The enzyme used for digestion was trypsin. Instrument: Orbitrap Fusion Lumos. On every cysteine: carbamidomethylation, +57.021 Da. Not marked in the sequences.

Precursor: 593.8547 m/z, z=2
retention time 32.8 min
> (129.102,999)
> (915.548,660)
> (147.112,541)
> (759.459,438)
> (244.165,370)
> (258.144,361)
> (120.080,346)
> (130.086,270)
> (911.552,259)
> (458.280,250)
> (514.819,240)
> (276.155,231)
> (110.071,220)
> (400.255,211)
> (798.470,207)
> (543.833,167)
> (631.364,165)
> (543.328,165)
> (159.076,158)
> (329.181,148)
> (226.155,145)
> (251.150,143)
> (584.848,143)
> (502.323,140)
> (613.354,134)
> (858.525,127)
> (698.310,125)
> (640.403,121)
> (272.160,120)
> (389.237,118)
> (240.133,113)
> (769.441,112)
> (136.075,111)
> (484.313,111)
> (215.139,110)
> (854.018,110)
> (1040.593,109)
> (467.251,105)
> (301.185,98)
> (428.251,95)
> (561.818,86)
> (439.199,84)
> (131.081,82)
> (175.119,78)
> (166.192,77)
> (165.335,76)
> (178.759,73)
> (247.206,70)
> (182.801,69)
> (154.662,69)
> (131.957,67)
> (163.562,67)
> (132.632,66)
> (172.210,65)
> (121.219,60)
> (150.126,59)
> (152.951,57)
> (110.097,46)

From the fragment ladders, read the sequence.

Neutral mass 1185.695 Da (precursor m/z 593.8547, 2+).

Take water plus a proton (19.018) as the start and read the y series from the C-terminus:
y1 147.112: +128.094 = K
y2 276.155: +129.043 = E
y3 389.237: +113.082 = L/I
y4 502.323: +113.086 = L/I
y5 631.364: +129.041 = E
y6 759.459: +128.095 = K
y7 858.525: +99.066 = V
y8 915.548: +57.023 = G
Last y ion to MH+: 271.15 = a stretch that the mass alone does not identify

b ladder as read from the N-terminus, with a proton (1.007) as the base:
b2 159.076: +158.069 = tentatively A + S, or G + T, order unknown
b3 272.160: +113.084 = L/I
b4 329.181: +57.021 = G
b5 428.251: +99.070 = V
b ion 798.470: +370.219 = a stretch that the mass alone does not identify
b ion 911.552: +113.082 = L/I
b ion 1040.593: +129.041 = E
Step from the final b ion to the whole peptide (MH+ - H2O): 128.10 = K

Result: (158.069 Da)LGVKELLEK, incomplete where a mass is shown. L = Leu or Ile.

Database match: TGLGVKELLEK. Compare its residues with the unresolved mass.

158.069 = TG (calculated 158.069)
Total: 1185.697 Da calculated, 1185.695 Da from the precursor.

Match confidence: 0.99
Assigned peaks: y1-18 at 129.10; y1-17 at 130.09; a2 at 131.08; y1 at 147.11; b2 at 159.08; a3 at 244.17; y2-18 at 258.14; b3 at 272.16; y2 at 276.16; a4 at 301.19; b4 at 329.18; y3 at 389.24; a5 at 400.26; b5 at 428.25; y8^2+ at 458.28; y4-18 at 484.31; y4 at 502.32; y9^2+ at 514.82; y10^2+ at 543.33; y10^2+ isotope at 543.83; parent-18^2+ at 584.85; y5-18 at 613.35; y5 at 631.36; y6 at 759.46; b8 at 798.47; y7 at 858.53; b9 at 911.55; y8 at 915.55; b10 at 1040.59